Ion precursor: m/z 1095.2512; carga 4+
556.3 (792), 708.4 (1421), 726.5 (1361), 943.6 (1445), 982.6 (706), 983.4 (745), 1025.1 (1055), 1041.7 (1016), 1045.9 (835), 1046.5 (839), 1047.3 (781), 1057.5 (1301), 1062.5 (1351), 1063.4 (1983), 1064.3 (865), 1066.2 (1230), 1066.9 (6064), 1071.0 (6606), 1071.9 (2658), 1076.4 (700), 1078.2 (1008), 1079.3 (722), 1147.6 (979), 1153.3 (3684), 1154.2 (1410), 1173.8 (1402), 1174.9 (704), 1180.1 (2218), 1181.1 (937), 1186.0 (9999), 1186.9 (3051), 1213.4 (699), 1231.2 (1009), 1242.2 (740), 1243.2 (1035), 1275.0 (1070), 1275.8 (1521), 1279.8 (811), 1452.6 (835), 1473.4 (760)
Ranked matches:
1. TPEDIST(+79.97)PPEGTKPC(+57.02)LQTPVTSERGSPIVQEPEEAS(+79.97)EPK (confidence 0.15)
2. TPEDIS(+79.97)TPPEGTKPC(+57.02)LQTPVTSERGSPIVQEPEEAS(+79.97)EPK (confidence 0.15)
3. T(+79.97)PEDISTPPEGTKPC(+57.02)LQTPVTSERGSPIVQEPEEAS(+79.97)EPK (confidence 0.10)
4. TPEDISTPPEGTKPC(+57.02)LQTPVTSERGS(+79.97)PIVQEPEEAS(+79.97)EPK (confidence 0.10)
Neutral mass: 4376.976 Da
Peak assignments, assuming the first: [(556.3, "b5"), (726.5, "b7-H3PO4"), (982.6, "y26^3"), (1071.0, "precursor-H3PO4^4"), (1076.4, "y20-H3PO4^2"), (1078.2, "y29^3 or y9-NH3"), (1147.6, "b10"), (1153.3, "y31^3 or y32-H3PO4^3"), (1173.8, "y21^2"), (1186.0, "y32^3"), (1213.4, "y33-H3PO4^3"), (1473.4, "y26^2")]

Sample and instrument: The biological source of the sample is Mus musculus. enzyme=trypsin. The mass spectrometer used was LTQ Orbitrap Elite, with CID as the fragmentation method. Fragments were measured at unit resolution, so match them within 0.5 m/z.